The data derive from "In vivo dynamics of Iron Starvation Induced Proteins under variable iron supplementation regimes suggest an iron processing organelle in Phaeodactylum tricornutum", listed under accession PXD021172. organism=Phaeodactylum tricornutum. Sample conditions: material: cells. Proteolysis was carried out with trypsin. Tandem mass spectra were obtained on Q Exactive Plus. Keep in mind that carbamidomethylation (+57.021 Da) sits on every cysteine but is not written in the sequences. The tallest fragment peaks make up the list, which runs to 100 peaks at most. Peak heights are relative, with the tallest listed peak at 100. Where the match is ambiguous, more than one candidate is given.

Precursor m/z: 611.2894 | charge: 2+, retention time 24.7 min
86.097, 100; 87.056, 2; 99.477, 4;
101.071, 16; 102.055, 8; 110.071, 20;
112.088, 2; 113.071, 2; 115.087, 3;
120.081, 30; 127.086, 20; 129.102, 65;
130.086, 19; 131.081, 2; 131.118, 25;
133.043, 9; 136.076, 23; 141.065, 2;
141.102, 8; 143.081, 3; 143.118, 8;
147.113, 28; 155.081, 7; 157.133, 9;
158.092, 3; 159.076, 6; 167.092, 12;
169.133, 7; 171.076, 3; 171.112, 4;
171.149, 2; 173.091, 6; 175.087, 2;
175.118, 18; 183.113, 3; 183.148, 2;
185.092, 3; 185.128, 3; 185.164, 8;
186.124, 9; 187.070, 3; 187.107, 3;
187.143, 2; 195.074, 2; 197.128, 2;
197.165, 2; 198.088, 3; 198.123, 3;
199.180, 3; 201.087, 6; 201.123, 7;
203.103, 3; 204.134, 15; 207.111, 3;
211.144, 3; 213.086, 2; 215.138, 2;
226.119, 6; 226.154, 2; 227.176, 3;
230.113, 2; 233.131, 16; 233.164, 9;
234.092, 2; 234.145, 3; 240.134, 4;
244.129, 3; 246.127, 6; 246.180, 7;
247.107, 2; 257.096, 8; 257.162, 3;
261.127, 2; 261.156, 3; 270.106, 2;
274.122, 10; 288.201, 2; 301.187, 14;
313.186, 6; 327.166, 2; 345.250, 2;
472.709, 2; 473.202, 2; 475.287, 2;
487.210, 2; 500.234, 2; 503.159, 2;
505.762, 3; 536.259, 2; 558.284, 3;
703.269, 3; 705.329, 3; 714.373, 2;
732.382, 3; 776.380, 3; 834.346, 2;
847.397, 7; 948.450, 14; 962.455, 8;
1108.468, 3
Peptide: LCTDEEEVVK
Reliability: 0.99
PTMs: only the fixed ones; Calculated monoisotopic mass: 1220.5595 Da; Explained intensity: 37%; Bonds covered: 7 of 9; Protein match: VWFA domain-containing protein (PHATR_46841, B5Y3Y1); Residues: 358-367
Assignments: 86.097 immonium L/I; 129.102 y1-H2O; 147.113 y1; 130.086 y1-NH3; 948.450 y8; 274.122 b2; 133.043 immonium C(cam); 102.055 immonium E; 246.180 y2; 847.397 y7; 246.127 a2; 1108.468 y9; 732.382 y6; 345.250 y3; 503.159 internal DEEE; 714.373 y6-H2O